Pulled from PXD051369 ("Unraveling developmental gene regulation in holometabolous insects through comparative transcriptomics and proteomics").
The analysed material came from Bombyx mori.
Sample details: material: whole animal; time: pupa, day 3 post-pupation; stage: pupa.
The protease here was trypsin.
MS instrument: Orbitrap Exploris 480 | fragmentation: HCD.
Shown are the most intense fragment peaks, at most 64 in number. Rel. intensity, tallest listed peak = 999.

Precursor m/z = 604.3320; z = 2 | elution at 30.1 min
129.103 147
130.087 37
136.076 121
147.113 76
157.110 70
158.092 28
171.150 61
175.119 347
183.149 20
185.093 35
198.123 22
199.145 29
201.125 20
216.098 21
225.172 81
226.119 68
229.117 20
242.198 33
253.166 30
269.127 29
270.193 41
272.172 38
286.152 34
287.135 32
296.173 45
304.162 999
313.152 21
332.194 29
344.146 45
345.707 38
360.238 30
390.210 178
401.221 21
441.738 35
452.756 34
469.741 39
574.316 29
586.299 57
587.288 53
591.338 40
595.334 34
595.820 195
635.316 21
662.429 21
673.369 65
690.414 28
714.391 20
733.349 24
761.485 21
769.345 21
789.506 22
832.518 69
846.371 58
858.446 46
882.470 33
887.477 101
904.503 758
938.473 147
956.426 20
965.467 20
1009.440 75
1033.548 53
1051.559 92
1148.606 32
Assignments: y1-H2O = 157.110 | y1-NH3 = 158.092 | VV-CO internal = 171.150 | y1 = 175.119 | PS internal = 185.093 | VV internal = 199.145 | a2 = 242.198 | b2-NH3 = 253.166 | b2 = 270.193 | y2-H2O = 286.152 | y2-NH3 = 287.135 | b5++ = 296.173 | y2 = 304.162 | VDE internal = 344.146 | b6++ = 345.707 | b8++ = 452.756 | y8++ = 469.741 | b5-NH3 = 574.316 | b5 = 591.338 | prec-H2O++ = 595.334 | prec-NH3++ = 595.820 | PSHVVD internal = 635.316 | b6 = 690.414 | b8-NH3 = 887.477 | b8 = 904.503 | y8 = 938.473 | b9 = 1033.548 | y9 = 1051.559
Putative peptide: RLPSHVVDER
Match confidence: very high, 99%
Mods: none
Elemental formula: C51H86N18O16
Calculated monoisotopic mass: 1206.6469 Da
Precursor error: +2.1 ppm
Explained intensity: 67%
Bonds covered: 6 of 9
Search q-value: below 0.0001
Observed mass: 1206.649 Da